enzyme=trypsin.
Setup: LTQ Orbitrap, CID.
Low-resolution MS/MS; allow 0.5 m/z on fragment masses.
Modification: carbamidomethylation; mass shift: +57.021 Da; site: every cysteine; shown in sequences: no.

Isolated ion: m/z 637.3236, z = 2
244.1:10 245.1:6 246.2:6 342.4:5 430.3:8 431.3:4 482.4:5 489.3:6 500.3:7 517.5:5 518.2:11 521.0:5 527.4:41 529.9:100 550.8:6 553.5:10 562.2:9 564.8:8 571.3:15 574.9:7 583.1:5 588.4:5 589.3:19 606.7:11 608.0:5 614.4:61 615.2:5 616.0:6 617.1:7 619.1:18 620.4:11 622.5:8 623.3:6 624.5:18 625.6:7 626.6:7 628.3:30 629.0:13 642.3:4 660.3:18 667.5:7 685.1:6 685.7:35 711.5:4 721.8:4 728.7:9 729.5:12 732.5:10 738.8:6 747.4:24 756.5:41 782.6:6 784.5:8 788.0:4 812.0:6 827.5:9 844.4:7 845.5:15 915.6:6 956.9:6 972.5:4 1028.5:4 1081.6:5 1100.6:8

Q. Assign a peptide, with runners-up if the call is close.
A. STEEAAASPLAAR
Match probability: 0.99

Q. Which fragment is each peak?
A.
y6 614.4
y8 756.5
y5 527.4
y7 685.7
p-H2O++ 628.3
b8 747.4
b6 589.3
b7 660.3
b6-H2O 571.3
b5 518.2
y9 827.5
y4 430.3
y7-H2O 667.5
b5-H2O 500.3
b9 844.4
y2 246.2
b12-H2O 1081.6
b7-H2O 642.3
b11 1028.5

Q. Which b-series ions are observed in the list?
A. b5, b6, b7, b8, b9 and b11.